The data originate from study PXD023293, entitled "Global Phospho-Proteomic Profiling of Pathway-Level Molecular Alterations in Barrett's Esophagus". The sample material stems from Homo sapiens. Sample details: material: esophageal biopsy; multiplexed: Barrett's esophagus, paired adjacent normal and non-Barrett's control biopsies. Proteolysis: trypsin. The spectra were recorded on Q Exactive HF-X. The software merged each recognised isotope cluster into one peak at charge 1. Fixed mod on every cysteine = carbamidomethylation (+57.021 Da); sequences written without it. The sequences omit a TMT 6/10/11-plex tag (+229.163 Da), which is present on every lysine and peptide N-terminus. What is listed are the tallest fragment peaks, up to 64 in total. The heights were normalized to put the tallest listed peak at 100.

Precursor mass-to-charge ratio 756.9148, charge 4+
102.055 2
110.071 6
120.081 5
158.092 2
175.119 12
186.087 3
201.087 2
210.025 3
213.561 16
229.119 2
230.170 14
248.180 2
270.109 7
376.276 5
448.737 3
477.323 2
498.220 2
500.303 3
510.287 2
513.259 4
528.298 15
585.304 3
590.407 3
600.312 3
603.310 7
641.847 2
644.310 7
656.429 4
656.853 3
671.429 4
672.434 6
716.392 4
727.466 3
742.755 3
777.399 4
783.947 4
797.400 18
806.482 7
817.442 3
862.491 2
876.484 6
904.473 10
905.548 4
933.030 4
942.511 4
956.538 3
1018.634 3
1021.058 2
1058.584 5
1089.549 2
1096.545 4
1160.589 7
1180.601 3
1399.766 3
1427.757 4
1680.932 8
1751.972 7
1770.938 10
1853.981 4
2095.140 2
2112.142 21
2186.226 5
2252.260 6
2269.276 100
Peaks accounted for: 175.12 is y1 +R, 603.31 is y5, 716.39 is y6 +L, 817.44 is y7 +T, 904.47 is y8 +S, 1089.55 is y10 +NA, 1160.59 is y11 +A, 528.30 is b4, 797.40 is b7 +PGD, 1096.55 is b10 +VEA, 783.95 is b12++ +IK, 1680.93 is b13 +N, 1751.97 is b14 +A, 876.48 is b14++, 933.03 is b15++ +I, 158.09 is y1-NH3, 585.30 is y5-H2O, 956.54 is y16-NH3++, 2112.14 is y18-NH3, 510.29 is b4-H2O, 500.30 is a4, 270.11 is int. PGD, 498.22 is int. PGDVE, 656.43 is int. AIKN, 671.43 is int. EAIK, 102.06 is Imm-E, 230.17 is cleaved tag
Assignment: GGPSPGDVEAIKNAIANASTLAEVER [confident, 99%]
PTMs: only the fixed ones; Molecular formula: C124[13C]8H220N34[15N]2O44; Precursor error: +0.3 ppm; Matched intensity: 41%; Cleavages seen: 13 of 25; Residues the ladder does not order: G1-S4, P5-D7, V8-A10, I11-K12, N17-A18, A22-E25